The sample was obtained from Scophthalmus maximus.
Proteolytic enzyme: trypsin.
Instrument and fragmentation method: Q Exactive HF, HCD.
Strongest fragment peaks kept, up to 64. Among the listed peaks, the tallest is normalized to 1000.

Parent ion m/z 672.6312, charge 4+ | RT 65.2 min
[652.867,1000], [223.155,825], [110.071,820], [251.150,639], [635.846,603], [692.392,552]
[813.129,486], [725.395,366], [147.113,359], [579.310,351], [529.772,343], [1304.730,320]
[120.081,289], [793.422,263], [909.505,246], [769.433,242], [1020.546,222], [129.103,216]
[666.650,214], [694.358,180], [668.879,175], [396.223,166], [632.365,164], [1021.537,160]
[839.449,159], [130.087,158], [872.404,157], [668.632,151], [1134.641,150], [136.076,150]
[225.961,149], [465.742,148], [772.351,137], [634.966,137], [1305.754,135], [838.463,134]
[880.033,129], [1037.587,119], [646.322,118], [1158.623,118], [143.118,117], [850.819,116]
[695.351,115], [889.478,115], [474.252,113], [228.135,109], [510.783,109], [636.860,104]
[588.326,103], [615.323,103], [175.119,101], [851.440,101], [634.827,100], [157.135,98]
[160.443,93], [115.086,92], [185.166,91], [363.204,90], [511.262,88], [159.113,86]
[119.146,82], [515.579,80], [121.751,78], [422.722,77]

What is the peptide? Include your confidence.
HIAAATEVHQVLIPGLQALHDALAAK
ID confidence: near certain
Runners-up: none

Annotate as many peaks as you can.
y13 2+ at 652.867; a2 at 223.155; imm(H) at 110.071; b2 at 251.150; b12 2+ at 635.846; b13 2+ at 692.392; y24 3+ at 813.129; y7 at 725.395; y1 at 147.113; b11 2+ at 579.310; b10 2+ at 529.772; y13 at 1304.730; b8 at 793.422; y9 at 909.505; b15 2+ at 769.433; y10-NH3 at 1020.546; y1-H2O at 129.103; b7 at 694.358; int. PGLQ at 396.223; y18 3+ at 632.365; y1-NH3 at 130.087; b9 2+ at 465.742; y8 at 838.463; y10 at 1037.587; y25 3+ at 850.819; int. QV at 228.135; y10-NH3 2+ at 510.783; y6 at 588.326; y7 2+ at 363.204